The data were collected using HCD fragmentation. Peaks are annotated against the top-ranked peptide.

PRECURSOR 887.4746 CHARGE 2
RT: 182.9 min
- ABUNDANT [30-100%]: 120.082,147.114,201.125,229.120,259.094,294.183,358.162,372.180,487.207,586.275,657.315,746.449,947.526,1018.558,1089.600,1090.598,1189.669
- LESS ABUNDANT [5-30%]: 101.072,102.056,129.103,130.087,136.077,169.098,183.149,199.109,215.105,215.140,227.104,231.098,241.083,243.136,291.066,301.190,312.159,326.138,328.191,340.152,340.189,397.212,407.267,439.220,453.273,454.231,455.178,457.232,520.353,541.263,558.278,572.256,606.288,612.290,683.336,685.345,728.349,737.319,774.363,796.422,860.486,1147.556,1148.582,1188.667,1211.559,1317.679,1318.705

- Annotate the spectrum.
  - 1090.60: y10 isotope
- 1089.60: y10
- 1018.56: y9
- 294.18: y2
- 746.45: y6
- 586.28: b5
- 947.53: y8
- 358.16: internal-DIE
- 147.11: y1
- 229.12: internal-DI
- 487.21: internal-DIEE
- 372.18: internal-IEE
- 1189.67: y11 isotope
- 259.09: internal-EE
- 201.13: internal-DI-CO
- 120.08: Imm-F
- 129.10: y1-H2O
- 243.14: internal-IE
- 328.19: b3
- 215.11: b2
- 457.23: b4
- 130.09: y1-NH3
- 1188.67: y11
- 685.35: b6
- 860.49: y7
- 340.19: internal-PEL
- 520.35: y4
- 558.28: a5
- 340.15: internal-DIE-H2O
- 227.10: internal-PE
- 215.14: internal-IE-CO
- 407.27: y3
- 439.22: b4-H2O
- 102.06: Imm-E
- 241.08: internal-EE-H2O
- 454.23: internal-NPEL
- 453.27: internal-PELI
- 231.10: internal-EE-CO
- 199.11: internal-PE-CO

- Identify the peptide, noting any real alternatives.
  VDIEEVAASNPELIFK - very strong

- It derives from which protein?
  Succinate--CoA ligase [GDP-forming] subunit beta, mitochondrial (SUCLG2, Q96I99), residues 175 to 190.